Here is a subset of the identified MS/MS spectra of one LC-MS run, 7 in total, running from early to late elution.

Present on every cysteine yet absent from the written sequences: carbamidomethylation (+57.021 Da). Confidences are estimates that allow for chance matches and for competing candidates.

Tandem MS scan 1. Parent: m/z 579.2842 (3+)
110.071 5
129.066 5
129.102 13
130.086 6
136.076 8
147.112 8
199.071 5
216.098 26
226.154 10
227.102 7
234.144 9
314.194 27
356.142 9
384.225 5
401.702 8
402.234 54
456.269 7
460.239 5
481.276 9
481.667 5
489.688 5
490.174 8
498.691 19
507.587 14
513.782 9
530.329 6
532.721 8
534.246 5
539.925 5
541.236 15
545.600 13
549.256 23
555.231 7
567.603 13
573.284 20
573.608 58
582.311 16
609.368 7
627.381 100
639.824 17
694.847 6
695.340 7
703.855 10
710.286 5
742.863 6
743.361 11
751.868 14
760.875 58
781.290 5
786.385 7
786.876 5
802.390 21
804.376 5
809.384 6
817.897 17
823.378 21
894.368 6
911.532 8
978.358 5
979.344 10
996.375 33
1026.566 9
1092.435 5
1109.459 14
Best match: TNNQDHN(deam)GNIPKPASK (prob. 99%)
Intensity explained: 76%
Matched peaks:
110.071 5 imm(H)
129.066 5 ?
129.102 13 y1-H2O
130.086 6 y1-NH3
136.076 8 ?
147.112 8 y1
199.071 5 b2-NH3
216.098 26 b2
226.154 10 int PK
227.102 7 ?
234.144 9 y2
314.194 27 y6²⁺
356.142 9 ?
384.225 5 y4-H2O
401.702 8 ?
402.234 54 y4
456.269 7 y9²⁺
460.239 5 ?
481.276 9 int PKPAS
481.667 5 ?
489.688 5 b9-H2O²⁺
490.174 8 b9-NH3²⁺
498.691 19 b9²⁺
507.587 14 y14³⁺
513.782 9 y10²⁺
530.329 6 y5
532.721 8 ?
534.246 5 ?
539.925 5 ?
541.236 15 ?
545.600 13 y15³⁺
549.256 23 ?
555.231 7 b10²⁺
567.603 13 ?
573.284 20 p-H2O³⁺
573.608 58 p-NH3³⁺
582.311 16 y11²⁺
609.368 7 y6-H2O
627.381 100 y6
639.824 17 y12²⁺
694.847 6 y13-H2O²⁺
695.340 7 y13-NH3²⁺
703.855 10 y13²⁺
710.286 5 b6
742.863 6 ?
743.361 11 ?
751.868 14 ?
760.875 58 y14²⁺
781.290 5 ?
786.385 7 ?
786.876 5 ?
802.390 21 ?
804.376 5 ?
809.384 6 y15-NH3²⁺
817.897 17 y15²⁺
823.378 21 ?
894.368 6 ?
911.532 8 y9
978.358 5 b9-H2O
979.344 10 b9-NH3
996.375 33 b9
1026.566 9 y10
1092.435 5 b10-NH3
1109.459 14 b10

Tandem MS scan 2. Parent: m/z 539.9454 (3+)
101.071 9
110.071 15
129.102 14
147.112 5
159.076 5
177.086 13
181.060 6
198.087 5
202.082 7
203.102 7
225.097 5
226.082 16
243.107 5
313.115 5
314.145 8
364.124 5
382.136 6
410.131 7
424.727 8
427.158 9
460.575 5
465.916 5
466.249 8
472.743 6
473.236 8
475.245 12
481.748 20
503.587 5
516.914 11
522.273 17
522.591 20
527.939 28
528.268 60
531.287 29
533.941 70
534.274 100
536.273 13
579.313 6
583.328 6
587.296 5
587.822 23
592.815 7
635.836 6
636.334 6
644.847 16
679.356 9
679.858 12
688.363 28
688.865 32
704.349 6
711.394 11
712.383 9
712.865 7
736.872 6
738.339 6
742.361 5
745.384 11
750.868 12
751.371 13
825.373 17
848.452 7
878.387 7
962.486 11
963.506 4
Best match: QNSNLVNHQRIHTG (prob. 99%)
Intensity explained: 67%; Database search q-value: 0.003
Matched peaks:
101.071 9 a1
110.071 15 imm(H)
129.102 14 ?
147.112 5 ?
159.076 5 y2-H2O
177.086 13 y2
181.060 6 ?
198.087 5 ?
202.082 7 int NS
203.102 7 ?
225.097 5 b2-H2O
226.082 16 b2-NH3
243.107 5 b2
313.115 5 b3-NH3
314.145 8 y3
364.124 5 ?
382.136 6 ?
410.131 7 ?
424.727 8 y7²⁺
427.158 9 b4-NH3
460.575 5 ?
465.916 5 ?
466.249 8 ?
472.743 6 y8-H2O²⁺
473.236 8 y8-NH3²⁺
475.245 12 ?
481.748 20 y8²⁺
503.587 5 ?
516.914 11 ?
522.273 17 y9-H2O²⁺
522.591 20 ?
527.939 28 ?
528.268 60 ?
531.287 29 y9²⁺
533.941 70 p-H2O³⁺
534.274 100 p-NH3³⁺
536.273 13 int NHQR
579.313 6 y10-NH3²⁺
583.328 6 y5
587.296 5 b10-H2O²⁺
587.822 23 y10²⁺
592.815 7 ?
635.836 6 y11-H2O²⁺
636.334 6 y11-NH3²⁺
644.847 16 y11²⁺
679.356 9 y12-H2O²⁺
679.858 12 y12-NH3²⁺
688.363 28 y12²⁺
688.865 32 y12²⁺ isotope
704.349 6 ?
711.394 11 y6
712.383 9 ?
712.865 7 b12-NH3²⁺
736.872 6 y13-NH3²⁺
738.339 6 ?
742.361 5 ?
745.384 11 y13²⁺
750.868 12 ?
751.371 13 ?
825.373 17 ?
848.452 7 y7
878.387 7 ?
962.486 11 y8
963.506 4 y8 isotope

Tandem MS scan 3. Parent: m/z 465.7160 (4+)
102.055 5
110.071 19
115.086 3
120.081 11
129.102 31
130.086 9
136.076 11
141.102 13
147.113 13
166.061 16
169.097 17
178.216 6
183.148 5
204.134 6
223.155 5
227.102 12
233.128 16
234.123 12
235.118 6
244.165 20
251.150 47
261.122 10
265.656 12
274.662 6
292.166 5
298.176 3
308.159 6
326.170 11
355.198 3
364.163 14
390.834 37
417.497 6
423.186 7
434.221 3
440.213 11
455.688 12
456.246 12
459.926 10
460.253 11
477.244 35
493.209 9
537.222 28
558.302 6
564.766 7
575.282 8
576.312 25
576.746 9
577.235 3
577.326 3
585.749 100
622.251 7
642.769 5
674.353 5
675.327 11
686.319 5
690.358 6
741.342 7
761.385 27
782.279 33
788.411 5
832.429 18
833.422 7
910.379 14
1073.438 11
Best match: IHPEVNPYKCEECGK (prob. 99%)
Intensity explained: 67%; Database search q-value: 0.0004
Matched peaks:
102.055 5 imm(E)
110.071 19 imm(H)
115.086 3 ?
120.081 11 ?
129.102 31 y1-H2O
130.086 9 y1-NH3
136.076 11 imm(Y)
141.102 13 ?
147.113 13 y1
166.061 16 ?
169.097 17 ?
178.216 6 ?
183.148 5 ?
204.134 6 y2
223.155 5 a2
227.102 12 int PE
233.128 16 int PY-CO
234.123 12 ?
235.118 6 int HP
244.165 20 ?
251.150 47 b2
261.122 10 int PY
265.656 12 ?
274.662 6 ?
292.166 5 int YK
298.176 3 ?
308.159 6 int PEV-H2O
326.170 11 int PEV
355.198 3 ?
364.163 14 y3
390.834 37 y9³⁺
417.497 6 ?
423.186 7 ?
434.221 3 ?
440.213 11 int PEVN
455.688 12 y7²⁺
456.246 12 ?
459.926 10 ?
460.253 11 ?
477.244 35 b4
493.209 9 y4
537.222 28 y8²⁺
558.302 6 b5-H2O
564.766 7 ?
575.282 8 ?
576.312 25 b5
576.746 9 y9-H2O²⁺
577.235 3 y9-NH3²⁺
577.326 3 ?
585.749 100 y9²⁺
622.251 7 y5
642.769 5 y10²⁺
674.353 5 ?
675.327 11 ?
686.319 5 ?
690.358 6 b6
741.342 7 ?
761.385 27 ?
782.279 33 y6
788.411 5 ?
832.429 18 ?
833.422 7 ?
910.379 14 y7
1073.438 11 y8

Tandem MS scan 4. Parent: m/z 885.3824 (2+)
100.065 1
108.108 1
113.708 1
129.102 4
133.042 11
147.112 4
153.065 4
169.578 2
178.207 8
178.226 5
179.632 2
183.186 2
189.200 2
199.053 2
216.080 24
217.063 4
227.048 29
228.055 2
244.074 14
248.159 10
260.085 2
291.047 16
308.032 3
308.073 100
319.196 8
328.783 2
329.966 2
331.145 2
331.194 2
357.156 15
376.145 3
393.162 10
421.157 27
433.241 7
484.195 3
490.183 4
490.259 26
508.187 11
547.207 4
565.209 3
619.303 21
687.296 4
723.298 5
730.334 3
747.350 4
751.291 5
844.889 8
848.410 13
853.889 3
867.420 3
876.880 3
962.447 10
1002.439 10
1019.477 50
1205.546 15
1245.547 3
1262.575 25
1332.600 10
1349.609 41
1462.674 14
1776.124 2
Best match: CM(ox)ISGWGNTQEGNATK (prob. 99%)
Intensity explained: 77%; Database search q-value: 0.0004
Matched peaks:
100.065 1 ?
108.108 1 ?
113.708 1 ?
129.102 4 y1-H2O
133.042 11 a1
147.112 4 y1
153.065 4 ?
169.578 2 ?
178.207 8 ?
178.226 5 ?
179.632 2 ?
183.186 2 ?
189.200 2 ?
199.053 2 ?
216.080 24 ?
217.063 4 ?
227.048 29 ?
228.055 2 ?
244.074 14 b2-CH4SO
248.159 10 y2
260.085 2 ?
291.047 16 ?
308.032 3 ?
308.073 100 b2
319.196 8 y3
328.783 2 ?
329.966 2 ?
331.145 2 int SGW
331.194 2 ?
357.156 15 b3-CH4SO
376.145 3 ?
393.162 10 a3
421.157 27 b3
433.241 7 y4
484.195 3 ?
490.183 4 b4-H2O
490.259 26 y5
508.187 11 b4
547.207 4 b5-H2O
565.209 3 b5
619.303 21 y6
687.296 4 b6-CH4SO
723.298 5 a6
730.334 3 y7-NH3
747.350 4 y7
751.291 5 b6
844.889 8 ?
848.410 13 y8
853.889 3 ?
867.420 3 ?
876.880 3 p-NH3²⁺
962.447 10 y9
1002.439 10 y10-NH3
1019.477 50 y10
1205.546 15 y11
1245.547 3 y12-NH3
1262.575 25 y12
1332.600 10 ?
1349.609 41 y13
1462.674 14 y14
1776.124 2 ?

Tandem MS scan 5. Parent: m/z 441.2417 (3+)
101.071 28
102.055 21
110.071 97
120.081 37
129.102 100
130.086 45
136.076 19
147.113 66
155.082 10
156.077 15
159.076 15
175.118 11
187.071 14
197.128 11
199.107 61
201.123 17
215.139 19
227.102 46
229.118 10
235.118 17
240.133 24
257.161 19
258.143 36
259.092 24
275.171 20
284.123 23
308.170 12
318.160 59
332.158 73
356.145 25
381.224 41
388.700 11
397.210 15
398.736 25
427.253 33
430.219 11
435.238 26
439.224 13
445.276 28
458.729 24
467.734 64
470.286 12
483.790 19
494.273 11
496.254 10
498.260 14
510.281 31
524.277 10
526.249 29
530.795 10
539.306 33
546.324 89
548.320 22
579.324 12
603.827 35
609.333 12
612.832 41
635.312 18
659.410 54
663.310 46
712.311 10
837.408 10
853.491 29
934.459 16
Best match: PEEIGHLTGLQK (prob. 99%)
Intensity explained: 74%; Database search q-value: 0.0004
Matched peaks:
101.071 28 imm(Q)
102.055 21 imm(E)
110.071 97 imm(H)
120.081 37 ?
129.102 100 y1-H2O
130.086 45 y1-NH3
136.076 19 ?
147.113 66 y1
155.082 10 ?
156.077 15 ?
159.076 15 int TG
175.118 11 ?
187.071 14 ?
197.128 11 int LT-H2O
199.107 61 a2
201.123 17 ?
215.139 19 int LT
227.102 46 b2
229.118 10 ?
235.118 17 ?
240.133 24 ?
257.161 19 y2-H2O
258.143 36 y2-NH3
259.092 24 int EE
275.171 20 y2
284.123 23 ?
308.170 12 int IGH
318.160 59 ?
332.158 73 b6²⁺
356.145 25 b3
381.224 41 ?
388.700 11 b7²⁺
397.210 15 ?
398.736 25 y7²⁺
427.253 33 ?
430.219 11 b8-H2O²⁺
435.238 26 p-H2O³⁺
439.224 13 b8²⁺
445.276 28 y4
458.729 24 b9-H2O²⁺
467.734 64 b9²⁺
470.286 12 ?
483.790 19 y9²⁺
494.273 11 ?
496.254 10 ?
498.260 14 a5
510.281 31 ?
524.277 10 b10²⁺
526.249 29 b5
530.795 10 ?
539.306 33 y10-H2O²⁺
546.324 89 y5
548.320 22 ?
579.324 12 ?
603.827 35 y11-H2O²⁺
609.333 12 ?
612.832 41 y11²⁺
635.312 18 a6
659.410 54 y6
663.310 46 b6
712.311 10 ?
837.408 10 ?
853.491 29 y8
934.459 16 b9

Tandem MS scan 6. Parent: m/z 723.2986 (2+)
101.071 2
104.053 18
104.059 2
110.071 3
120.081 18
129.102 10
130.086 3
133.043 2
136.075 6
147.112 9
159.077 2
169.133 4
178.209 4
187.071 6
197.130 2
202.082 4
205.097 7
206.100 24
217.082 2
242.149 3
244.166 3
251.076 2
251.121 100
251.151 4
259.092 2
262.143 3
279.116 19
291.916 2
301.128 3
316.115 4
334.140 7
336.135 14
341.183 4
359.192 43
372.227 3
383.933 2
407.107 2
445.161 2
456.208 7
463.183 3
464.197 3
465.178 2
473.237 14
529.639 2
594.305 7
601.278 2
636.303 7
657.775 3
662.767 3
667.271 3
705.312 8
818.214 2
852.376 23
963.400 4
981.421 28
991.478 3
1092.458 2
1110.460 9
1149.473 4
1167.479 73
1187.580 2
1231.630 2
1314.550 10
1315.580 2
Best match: MFGEEESYNPDK (prob. 99%)
Intensity explained: 82%; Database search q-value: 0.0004
Matched peaks:
101.071 2 ?
104.053 18 imm(M)
104.059 2 ?
110.071 3 ?
120.081 18 imm(F)
129.102 10 y1-H2O
130.086 3 y1-NH3
133.043 2 ?
136.075 6 imm(Y)
147.112 9 y1
159.077 2 int GE-CO
169.133 4 ?
178.209 4 ?
187.071 6 int GE
197.130 2 ?
202.082 4 ?
205.097 7 int FG
206.100 24 ?
217.082 2 int ES
242.149 3 ?
244.166 3 ?
251.076 2 ?
251.121 100 a2
251.151 4 ?
259.092 2 int EE
262.143 3 y2
279.116 19 b2
291.916 2 ?
301.128 3 ?
316.115 4 int GEE
334.140 7 int FGE
336.135 14 b3
341.183 4 y3-H2O
359.192 43 y3
372.227 3 ?
383.933 2 ?
407.107 2 ?
445.161 2 int GEEE
456.208 7 y4-NH3
463.183 3 int FGEE
464.197 3 ?
465.178 2 b4
473.237 14 y4
529.639 2 ?
594.305 7 ?
601.278 2 ?
636.303 7 y5
657.775 3 y11²⁺
662.767 3 ?
667.271 3 ?
705.312 8 y6-H2O
818.214 2 ?
852.376 23 y7
963.400 4 y8-H2O
981.421 28 y8
991.478 3 ?
1092.458 2 y9-H2O
1110.460 9 y9
1149.473 4 y10-H2O
1167.479 73 y10
1187.580 2 ?
1231.630 2 ?
1314.550 10 y11
1315.580 2 ?

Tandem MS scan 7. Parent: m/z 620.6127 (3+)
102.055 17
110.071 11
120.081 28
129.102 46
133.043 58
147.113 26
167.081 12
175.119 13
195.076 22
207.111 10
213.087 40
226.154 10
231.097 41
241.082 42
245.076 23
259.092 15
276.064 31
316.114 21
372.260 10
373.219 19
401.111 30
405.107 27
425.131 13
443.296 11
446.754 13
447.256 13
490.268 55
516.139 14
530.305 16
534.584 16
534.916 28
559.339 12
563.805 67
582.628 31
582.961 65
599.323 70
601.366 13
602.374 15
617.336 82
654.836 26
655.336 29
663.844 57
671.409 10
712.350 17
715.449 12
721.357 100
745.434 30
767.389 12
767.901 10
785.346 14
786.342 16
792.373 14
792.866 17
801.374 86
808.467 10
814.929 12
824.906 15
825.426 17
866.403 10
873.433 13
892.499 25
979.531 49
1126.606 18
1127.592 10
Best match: EECDEAFSFKSNLQR (prob. 99%)
Intensity explained: 71%; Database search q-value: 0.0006
Matched peaks:
102.055 17 a1
110.071 11 ?
120.081 28 imm(F)
129.102 46 ?
133.043 58 imm(C(cam))
147.113 26 ?
167.081 12 ?
175.119 13 y1
195.076 22 ?
207.111 10 ?
213.087 40 ?
226.154 10 ?
231.097 41 a2
241.082 42 b2-H2O
245.076 23 int DE
259.092 15 b2
276.064 31 int CD
316.114 21 int DEA
372.260 10 ?
373.219 19 y6²⁺
401.111 30 b3-H2O
405.107 27 int ECD
425.131 13 ?
443.296 11 ?
446.754 13 y7²⁺
447.256 13 y7²⁺ isotope
490.268 55 y8²⁺
516.139 14 b4-H2O
530.305 16 y4
534.584 16 y13³⁺
534.916 28 y13³⁺ isotope
559.339 12 ?
563.805 67 y9²⁺
582.628 31 ?
582.961 65 ?
599.323 70 y10²⁺
601.366 13 ?
602.374 15 ?
617.336 82 y5
654.836 26 y11-H2O²⁺
655.336 29 y11-NH3²⁺
663.844 57 y11²⁺
671.409 10 ?
712.350 17 y12-H2O²⁺
715.449 12 ?
721.357 100 y12²⁺
745.434 30 y6
767.389 12 ?
767.901 10 ?
785.346 14 ?
786.342 16 ?
792.373 14 y13-H2O²⁺
792.866 17 y13-NH3²⁺
801.374 86 y13²⁺
808.467 10 ?
814.929 12 ?
824.906 15 ?
825.426 17 ?
866.403 10 ?
873.433 13 ?
892.499 25 y7
979.531 49 y8
1126.606 18 y9
1127.592 10 y9 isotope

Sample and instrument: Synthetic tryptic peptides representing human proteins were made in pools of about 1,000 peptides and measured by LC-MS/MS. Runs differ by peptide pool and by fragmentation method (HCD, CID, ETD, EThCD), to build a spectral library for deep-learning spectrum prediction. The sample: run type: standard; material: synthetic tryptic peptide pool. The instrument in this experiment was Orbitrap Fusion ETD; ions were fragmented by HCD. Origin: chemical peptide synthesis.